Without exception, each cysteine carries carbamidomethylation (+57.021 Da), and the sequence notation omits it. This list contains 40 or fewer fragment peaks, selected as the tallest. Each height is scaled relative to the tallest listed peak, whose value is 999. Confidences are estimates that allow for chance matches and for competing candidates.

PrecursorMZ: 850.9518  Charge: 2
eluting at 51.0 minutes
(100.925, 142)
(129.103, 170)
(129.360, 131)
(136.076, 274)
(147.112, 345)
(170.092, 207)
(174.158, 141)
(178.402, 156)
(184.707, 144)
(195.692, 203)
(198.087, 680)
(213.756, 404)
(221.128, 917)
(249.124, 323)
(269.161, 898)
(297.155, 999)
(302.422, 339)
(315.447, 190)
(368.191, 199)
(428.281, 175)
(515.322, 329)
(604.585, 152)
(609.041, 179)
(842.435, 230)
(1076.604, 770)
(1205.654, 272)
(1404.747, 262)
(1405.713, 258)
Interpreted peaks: b3 297.155 | a3 269.161 | y10 1076.604 | b2 198.087 | y1 147.112 | y5 515.322 | y11 1205.654 | y13 1404.747 | p-NH3^2 842.435 | a2 170.092 | b4 368.191 | y4 428.281 | y1-H2O 129.103
Putative peptide: [Delta:H(2)C(2)]-NGVAQEPVHLDSPAIK - highly likely
Modifications: an acetaldehyde adduct on the N-terminus
Precursor mass error: -0.2 ppm
Intensity explained: 58%
Cleavages seen: 8 of 15
Organism: Homo sapiens
Observed mass: 1699.889 Da

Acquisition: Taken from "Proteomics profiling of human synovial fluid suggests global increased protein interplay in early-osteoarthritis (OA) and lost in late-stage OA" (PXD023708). Biological source: Homo sapiens. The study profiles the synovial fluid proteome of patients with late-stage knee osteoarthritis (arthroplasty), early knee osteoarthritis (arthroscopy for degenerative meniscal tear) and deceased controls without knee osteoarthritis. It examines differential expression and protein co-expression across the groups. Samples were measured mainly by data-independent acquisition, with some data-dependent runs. Sample details: material: synovial fluid; clinical group: knee osteoarthritis. Enzyme: trypsin. Instrument and fragmentation method: Q Exactive HF-X, HCD.